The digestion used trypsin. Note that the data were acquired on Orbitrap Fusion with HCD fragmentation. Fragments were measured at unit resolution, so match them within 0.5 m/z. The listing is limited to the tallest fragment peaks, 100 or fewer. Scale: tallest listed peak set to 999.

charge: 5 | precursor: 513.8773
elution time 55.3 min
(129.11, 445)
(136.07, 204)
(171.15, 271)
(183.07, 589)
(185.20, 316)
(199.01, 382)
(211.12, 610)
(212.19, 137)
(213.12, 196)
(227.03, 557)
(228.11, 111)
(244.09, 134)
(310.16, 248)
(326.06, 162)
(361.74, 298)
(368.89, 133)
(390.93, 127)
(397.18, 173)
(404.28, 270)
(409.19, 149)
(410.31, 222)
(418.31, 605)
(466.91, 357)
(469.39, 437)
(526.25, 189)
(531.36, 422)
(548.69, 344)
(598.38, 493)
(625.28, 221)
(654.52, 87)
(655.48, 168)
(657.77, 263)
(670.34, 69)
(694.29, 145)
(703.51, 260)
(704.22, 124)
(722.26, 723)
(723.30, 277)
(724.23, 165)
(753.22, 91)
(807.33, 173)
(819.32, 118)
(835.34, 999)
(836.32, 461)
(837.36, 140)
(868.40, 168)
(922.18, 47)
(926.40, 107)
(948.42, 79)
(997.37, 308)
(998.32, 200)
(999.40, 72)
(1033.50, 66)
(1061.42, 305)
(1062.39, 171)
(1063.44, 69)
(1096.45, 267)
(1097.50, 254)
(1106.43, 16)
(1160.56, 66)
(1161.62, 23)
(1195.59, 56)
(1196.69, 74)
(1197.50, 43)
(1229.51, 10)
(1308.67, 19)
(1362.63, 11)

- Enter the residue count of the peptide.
  It contains 22 residues.

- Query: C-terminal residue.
  It is lysine (K).

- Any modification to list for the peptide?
  No modification to report.

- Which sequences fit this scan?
  GHRIEEIPEVPLVVEDKVESYK
Confidence: 99%

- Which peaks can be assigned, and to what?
  b7 835.34
b6 722.26
b7++ 418.31
y10++ 598.38
b7 13C 836.32
y1-H2O 129.11
y12+++ 469.39
b9++ 531.36
y3++ 199.01
b8++ 466.91
y9++ 548.69
y8 997.37
b9 1061.42
b6++ 361.74
b6 13C 723.30
y9 1096.45
y12++ 703.51
y2 310.16
y5 625.28
imm(Y) 136.07
y8 13C 998.32
y4 526.25
y3 397.18
a7 or b21+++ 807.33
b9 13C 1062.39
y7 868.40
a6 or y12-H2O++ 694.29
b6-H2O 704.22
y6 or y13++ 753.22
a9 1033.50
b10 1160.56
y10 1195.59
b10 13C 1161.62
y11 1308.67

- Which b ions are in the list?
  b6, b7, b8, b9 and b10.